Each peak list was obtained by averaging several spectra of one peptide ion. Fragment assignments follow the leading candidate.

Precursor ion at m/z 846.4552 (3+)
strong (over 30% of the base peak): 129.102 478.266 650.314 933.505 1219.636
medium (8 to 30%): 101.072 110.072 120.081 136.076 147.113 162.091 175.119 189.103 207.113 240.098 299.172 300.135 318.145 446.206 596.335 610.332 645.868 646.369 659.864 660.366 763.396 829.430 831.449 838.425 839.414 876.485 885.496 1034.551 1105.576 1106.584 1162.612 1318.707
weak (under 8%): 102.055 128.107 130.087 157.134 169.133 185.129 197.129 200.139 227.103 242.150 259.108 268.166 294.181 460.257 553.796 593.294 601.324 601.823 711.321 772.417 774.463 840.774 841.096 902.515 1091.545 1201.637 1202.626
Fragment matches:
478.27	y4
650.31	y6
129.10	y1-H2O
933.51	y9
318.15	b2
162.09	a1
763.40	y7
1034.55	y10
300.14	b2-H2O
120.08	F immonium
1162.61	y12
610.33	b11^2
660.37	b12^2 M+1
446.21	b3
876.49	y8
831.45	b17^2
110.07	H immonium
1106.58	b10
147.11	y1
659.86	b12^2
101.07	Q immonium
839.41	b7
1105.58	y11
841.10	p-NH3^3 M+1
169.13	internal PV-CO
601.82	b11-NH3^2
197.13	internal PV
185.13	internal AL
294.18	y2
840.77	p-NH3^3
1201.64	b11-H2O
593.29	y5
601.32	b11-H2O^2
268.17	internal PVA
553.80	b10^2
711.32	b6
460.26	y4-H2O
130.09	y1-NH3
1202.63	b11-NH3
157.13	internal AL-CO
Peptide call: [Acetyl]-FQQAGHKPVALVGGATGLIGDPSFK
Probability correct: 99%
Modified residues: acetylation on the N-terminus | Theoretical neutral mass: 2536.3438 Da | Matched intensity: 68% | Bonds covered: 18 of 24 | Source protein: Tyrosine--tRNA ligase (tyrS, P0AGJ9) | Residues: 61-85

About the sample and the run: The sample was sourced from Escherichia coli. Fragmentation was done with HCD.